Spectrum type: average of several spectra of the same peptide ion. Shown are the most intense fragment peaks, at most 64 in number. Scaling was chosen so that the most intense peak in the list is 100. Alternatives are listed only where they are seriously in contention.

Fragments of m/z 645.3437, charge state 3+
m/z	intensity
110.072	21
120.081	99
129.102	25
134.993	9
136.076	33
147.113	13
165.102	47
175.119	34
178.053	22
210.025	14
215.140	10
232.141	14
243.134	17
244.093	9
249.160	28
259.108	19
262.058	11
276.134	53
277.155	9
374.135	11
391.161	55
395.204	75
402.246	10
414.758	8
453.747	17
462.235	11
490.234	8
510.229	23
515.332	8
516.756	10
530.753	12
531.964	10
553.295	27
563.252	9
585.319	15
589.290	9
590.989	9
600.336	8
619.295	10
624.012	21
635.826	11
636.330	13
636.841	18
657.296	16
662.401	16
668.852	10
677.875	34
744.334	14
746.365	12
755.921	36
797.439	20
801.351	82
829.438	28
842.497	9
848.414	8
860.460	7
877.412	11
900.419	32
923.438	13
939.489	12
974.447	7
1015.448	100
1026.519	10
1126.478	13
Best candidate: YLM(ox)GVGKPEDLVEGVRR [fairly confident, 90%]
Formula: C84H140N24O26S
Calculated mass: 1933.0091 Da
Source protein: Queuine tRNA-ribosyltransferase (tgt, P0A847)
Taxon: Escherichia coli
Identified fragments: 175.12 is y1 | 414.76 is y7 2+ | 585.32 is y10 2+ | 677.88 is y12 2+ | 755.92 is y14 2+ | 829.44 is y15 2+ | 553.30 is y15 3+ | 590.99 is y16 3+ | 277.16 is b2 | 797.44 is y15-CH4SO 2+ | 619.30 is b6-H2O | 249.16 is a2 | 624.01 is parent-CH4SO 3+ | 136.08 is Y immonium

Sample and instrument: Derived from Escherichia coli. The method of fragmentation was HCD.